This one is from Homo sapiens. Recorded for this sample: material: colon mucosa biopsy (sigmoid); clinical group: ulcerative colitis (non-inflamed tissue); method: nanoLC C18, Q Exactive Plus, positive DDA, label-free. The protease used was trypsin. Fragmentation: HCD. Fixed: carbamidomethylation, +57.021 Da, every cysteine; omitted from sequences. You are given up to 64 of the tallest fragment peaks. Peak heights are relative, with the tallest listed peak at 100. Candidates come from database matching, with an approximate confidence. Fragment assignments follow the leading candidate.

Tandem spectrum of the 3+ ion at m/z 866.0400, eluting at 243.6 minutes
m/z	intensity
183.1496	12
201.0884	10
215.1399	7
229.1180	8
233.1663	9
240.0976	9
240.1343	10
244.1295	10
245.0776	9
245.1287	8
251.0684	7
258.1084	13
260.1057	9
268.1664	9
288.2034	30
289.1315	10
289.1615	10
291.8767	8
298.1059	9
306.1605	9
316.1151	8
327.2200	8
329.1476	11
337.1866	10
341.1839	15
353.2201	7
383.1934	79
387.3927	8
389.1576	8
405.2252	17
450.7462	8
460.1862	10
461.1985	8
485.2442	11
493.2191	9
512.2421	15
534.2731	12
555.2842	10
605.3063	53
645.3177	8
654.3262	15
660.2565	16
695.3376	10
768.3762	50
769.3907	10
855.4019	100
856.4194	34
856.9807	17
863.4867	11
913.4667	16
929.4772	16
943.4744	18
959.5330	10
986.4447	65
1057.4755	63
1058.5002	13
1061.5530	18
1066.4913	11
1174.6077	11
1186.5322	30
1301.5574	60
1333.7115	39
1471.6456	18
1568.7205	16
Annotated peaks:
306.1605  y2 +MR
405.2252  y3 +V
534.2731  y4 +E
605.3063  y5 +A
768.3762  y6 +Y
855.4019  y7 +S
986.4447  y8 +M
1057.4755  y9 +A
1186.5322  y10 +E
1301.5574  y11 +D
1471.6456  y13 +GI
1568.7205  y14 +P
289.1315  y2-NH3
245.0776  b2-H2O
201.0884  internal EA
229.1180  internal ID
240.0976  internal QE-H2O
245.1287  internal FP
258.1084  internal QE
260.1057  internal MQ
268.1664  internal PGI
298.1059  internal DEA-H2O
316.1151  internal DEA
329.1476  internal QEA
383.1934  internal PGID
460.1862  internal MQEA
Plausible peptides:
1. MMQEAMSAFPGIDEAMSYAEVMR via the M+1 peak (0.85)
2. none of these (0.15)
PTMs: none; Formula: C109H171N27O36S5; Calculated monoisotopic mass: 2594.0984 Da; Explained intensity: 58%; From protein: ATPase GET3 (GET3, O43681); Neutral mass: 2595.098 Da (M+1 peak); Residues the ladder does not order: M1-F9, G11-I12, M22-R23